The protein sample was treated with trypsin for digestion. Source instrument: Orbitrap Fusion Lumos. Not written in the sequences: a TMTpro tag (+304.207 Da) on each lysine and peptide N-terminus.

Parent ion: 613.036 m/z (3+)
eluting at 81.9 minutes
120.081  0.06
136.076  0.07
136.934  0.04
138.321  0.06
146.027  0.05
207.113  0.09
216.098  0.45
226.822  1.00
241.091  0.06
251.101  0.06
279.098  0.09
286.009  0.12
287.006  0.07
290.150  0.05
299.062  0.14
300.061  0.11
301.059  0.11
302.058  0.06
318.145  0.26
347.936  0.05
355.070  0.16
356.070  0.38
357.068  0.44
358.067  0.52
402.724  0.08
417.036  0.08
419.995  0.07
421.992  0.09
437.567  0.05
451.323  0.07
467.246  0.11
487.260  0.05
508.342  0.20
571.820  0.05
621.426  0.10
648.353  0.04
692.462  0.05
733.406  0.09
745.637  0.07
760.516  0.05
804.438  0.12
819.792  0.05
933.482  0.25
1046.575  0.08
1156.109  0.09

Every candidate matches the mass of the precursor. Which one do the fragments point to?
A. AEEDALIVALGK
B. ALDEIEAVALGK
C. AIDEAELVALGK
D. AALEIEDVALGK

Selected: C, AIDEAELVALGK. Looking at matched b and y ions, we get 6 for A, 6 for B, 8 for C and 5 for D.

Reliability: confident
Marked peaks: 933.48 is b6 | 508.34 is y2 | 804.44 is b5 | 621.43 is y3 | 733.41 is b4 | 1046.58 is b7 | 451.32 is y1 | 692.46 is y4